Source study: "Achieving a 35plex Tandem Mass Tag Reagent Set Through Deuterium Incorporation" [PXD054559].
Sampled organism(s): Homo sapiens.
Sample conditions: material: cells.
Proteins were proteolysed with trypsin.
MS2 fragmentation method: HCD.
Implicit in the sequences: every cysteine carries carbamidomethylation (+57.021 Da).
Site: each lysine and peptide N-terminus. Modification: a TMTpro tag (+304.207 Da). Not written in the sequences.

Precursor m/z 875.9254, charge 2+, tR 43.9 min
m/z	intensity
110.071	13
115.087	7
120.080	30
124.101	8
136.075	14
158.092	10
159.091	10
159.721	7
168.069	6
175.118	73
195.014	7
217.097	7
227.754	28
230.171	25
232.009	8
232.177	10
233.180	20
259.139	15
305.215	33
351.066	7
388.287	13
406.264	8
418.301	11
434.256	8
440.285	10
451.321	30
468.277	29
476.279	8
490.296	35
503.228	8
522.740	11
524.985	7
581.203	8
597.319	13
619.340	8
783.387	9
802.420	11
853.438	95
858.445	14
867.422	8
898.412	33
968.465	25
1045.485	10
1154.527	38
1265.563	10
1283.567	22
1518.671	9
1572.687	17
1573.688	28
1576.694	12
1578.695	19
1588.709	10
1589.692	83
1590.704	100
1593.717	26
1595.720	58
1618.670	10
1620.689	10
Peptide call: YEGEDFSETLTR (confident)
Modified residues: only the fixed ones | Molecular formula: C70[13C]7H116N16[15N]2O28 | Monoisotopic mass: 1749.8382 Da | Precursor error: -1.1 ppm | Intensity explained: 43% | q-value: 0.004 | Taxon: Homo sapiens | Neutral mass: 1749.836 Da | Termini: one end was not made by the enzyme
Fragment annotation: immonium F (120.08) | immonium Y (136.08) | y1-NH3 (158.09) | y1 (175.12) | y2-NH3 (259.14) | cleaved tag (305.22) | a1 (440.29) | b1 (468.28) | y4 (490.30) | b2 (597.32) | y5 (619.34) | b4 (783.39) | y7 (853.44) | prec-NH3++ (867.42) | b5 (898.41) | y8 (968.47) | b6 (1045.49) | y10 (1154.53) | y11-H2O (1265.56) | y11 (1283.57)